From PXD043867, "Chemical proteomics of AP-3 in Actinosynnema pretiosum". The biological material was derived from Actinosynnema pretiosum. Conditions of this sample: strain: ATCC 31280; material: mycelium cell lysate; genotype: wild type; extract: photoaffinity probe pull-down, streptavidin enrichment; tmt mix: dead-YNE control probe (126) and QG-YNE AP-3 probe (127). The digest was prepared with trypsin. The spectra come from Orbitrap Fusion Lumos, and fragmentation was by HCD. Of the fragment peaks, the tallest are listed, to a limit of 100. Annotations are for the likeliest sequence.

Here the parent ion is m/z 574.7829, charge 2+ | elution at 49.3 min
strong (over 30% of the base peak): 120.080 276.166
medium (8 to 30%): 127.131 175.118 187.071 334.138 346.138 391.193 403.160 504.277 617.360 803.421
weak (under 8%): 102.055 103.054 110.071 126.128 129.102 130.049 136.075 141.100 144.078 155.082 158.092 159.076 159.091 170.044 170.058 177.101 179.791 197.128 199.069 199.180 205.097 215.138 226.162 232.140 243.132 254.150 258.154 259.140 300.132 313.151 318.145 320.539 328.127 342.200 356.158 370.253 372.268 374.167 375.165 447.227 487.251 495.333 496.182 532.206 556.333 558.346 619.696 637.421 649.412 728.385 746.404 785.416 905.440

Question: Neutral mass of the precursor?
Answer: 1147.551 Da, calculated as (m/z − 1.00728) × 2.

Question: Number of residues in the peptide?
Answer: It has 10 residues.

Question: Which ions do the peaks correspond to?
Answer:
175.118 y1
276.166 y2
391.193 y3
504.277 y4
617.360 y5
746.404 y6
803.421 y7
199.069 b2
346.138 b3
403.160 b4
532.206 b5
158.092 y1-NH3
258.154 y2-H2O
259.140 y2-NH3
374.167 y3-NH3
487.251 y4-NH3
728.385 y6-H2O
785.416 y7-H2O
328.127 b3-H2O
318.145 a3
375.165 a4
159.076 int. GE-CO
177.101 int. FG-CO
187.071 int. GE
205.097 int. FG
215.138 int. EL-CO
243.132 int. EL
334.138 int. FGE
342.200 int. LLD
102.055 Imm-E
120.080 Imm-F

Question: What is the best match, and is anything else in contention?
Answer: {"[Gln->pyro-Glu]-QSFGELLDTR": 0.99}

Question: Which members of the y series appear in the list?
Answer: y1, y2, y3, y4, y5, y6 and y7.